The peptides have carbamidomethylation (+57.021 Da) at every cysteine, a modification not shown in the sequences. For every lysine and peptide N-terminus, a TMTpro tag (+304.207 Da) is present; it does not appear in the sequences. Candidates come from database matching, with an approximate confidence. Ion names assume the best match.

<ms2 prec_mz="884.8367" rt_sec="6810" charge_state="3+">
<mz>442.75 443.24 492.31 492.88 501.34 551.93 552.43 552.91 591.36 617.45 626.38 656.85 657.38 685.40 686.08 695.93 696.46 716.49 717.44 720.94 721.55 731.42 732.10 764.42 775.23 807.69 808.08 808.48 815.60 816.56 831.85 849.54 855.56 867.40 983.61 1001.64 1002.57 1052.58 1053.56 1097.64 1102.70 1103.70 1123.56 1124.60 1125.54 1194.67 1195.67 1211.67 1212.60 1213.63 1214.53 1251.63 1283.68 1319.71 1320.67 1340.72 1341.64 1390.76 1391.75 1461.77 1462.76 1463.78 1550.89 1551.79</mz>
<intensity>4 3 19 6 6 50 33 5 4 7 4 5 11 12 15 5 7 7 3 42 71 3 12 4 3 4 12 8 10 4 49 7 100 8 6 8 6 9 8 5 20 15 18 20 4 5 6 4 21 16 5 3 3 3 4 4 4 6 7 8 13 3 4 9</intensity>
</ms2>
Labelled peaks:
y12: 1212.60
y13 +A: 1283.68
y14 +G: 1340.72
y16 +PL: 1550.89
b4: 617.45
b5 +V: 716.49
b6 +V: 815.60
b9 +SVT: 1102.70
b9++: 551.93
b12++ +PLG: 685.40
b13++ +A: 720.94
y12-H2O: 1194.67
y12-NH3: 1195.67
y10 or b8: 1001.64
b5 isotope: 717.44
b6 isotope: 816.56
b9 isotope: 1103.70
y12 isotope: 1213.63
Proposed sequence: AGLAVVSVTPLGAPNPLSMIEVAAA
Confidence: probable, 90%
PTMs: only the fixed ones
Formula: C113[13C]7H203N27[15N]2O35S
Mass error: -0.4 ppm
Intensity explained: 30%
Bonds covered: 7 of 24
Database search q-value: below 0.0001
Species: Streptomyces formicae
Measured neutral mass: 2651.488 Da
Order taken from the database: A1-A4, S7-T9, P10-L11, P14-A25

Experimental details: Species sampled: Streptomyces formicae. Recorded for this sample: material: whole-cell biomass; medium: SFM agar; time: 5 days growth. The protease used was trypsin. Tandem mass spectra were obtained on Orbitrap Eclipse by means of CID fragmentation. Fragment masses are of low resolution, good to about 0.5 m/z.